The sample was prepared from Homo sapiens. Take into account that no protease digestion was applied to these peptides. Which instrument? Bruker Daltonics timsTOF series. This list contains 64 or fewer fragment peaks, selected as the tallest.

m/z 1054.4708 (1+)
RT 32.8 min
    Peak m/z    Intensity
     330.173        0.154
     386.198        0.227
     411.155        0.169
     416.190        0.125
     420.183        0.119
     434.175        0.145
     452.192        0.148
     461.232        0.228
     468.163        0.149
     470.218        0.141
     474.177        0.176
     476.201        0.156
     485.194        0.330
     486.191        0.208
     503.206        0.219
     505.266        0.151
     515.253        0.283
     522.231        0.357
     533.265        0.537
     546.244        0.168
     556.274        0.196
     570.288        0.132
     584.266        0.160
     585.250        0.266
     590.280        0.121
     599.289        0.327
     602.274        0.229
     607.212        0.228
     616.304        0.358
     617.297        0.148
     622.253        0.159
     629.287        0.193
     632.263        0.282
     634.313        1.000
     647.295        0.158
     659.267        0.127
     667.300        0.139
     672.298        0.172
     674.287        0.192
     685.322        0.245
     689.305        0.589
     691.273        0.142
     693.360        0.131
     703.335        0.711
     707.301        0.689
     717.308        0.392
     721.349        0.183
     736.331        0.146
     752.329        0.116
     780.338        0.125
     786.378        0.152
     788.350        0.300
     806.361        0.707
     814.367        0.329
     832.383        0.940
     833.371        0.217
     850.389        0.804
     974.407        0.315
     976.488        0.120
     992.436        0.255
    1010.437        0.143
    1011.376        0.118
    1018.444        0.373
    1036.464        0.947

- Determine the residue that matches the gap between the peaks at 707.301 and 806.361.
  The spacing comes out at 99.060. That corresponds to valine (V), residue mass 99.068.

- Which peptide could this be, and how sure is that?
  1. FTVGQTSEW, probability 0.99

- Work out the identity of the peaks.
  internal-TVGQ (386.198), a5 (505.266), b5-H2O (515.253), b5 (533.265), b6-H2O (616.304), b6-NH3 (617.297), y5-H2O (632.263), b6 (634.313), a7 (693.360), b7-H2O (703.335), y6 (707.301), b7 (721.349), y7-H2O (788.350), y7 (806.361), b8-H2O (832.383), b8-NH3 (833.371), b8 (850.389), precursor-H2O (1036.464)

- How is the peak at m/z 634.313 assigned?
  That's b6 at m/z 634.313, in other words the first 6 residues (FTVGQT), charge 1+.

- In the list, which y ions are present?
  y6 and y7.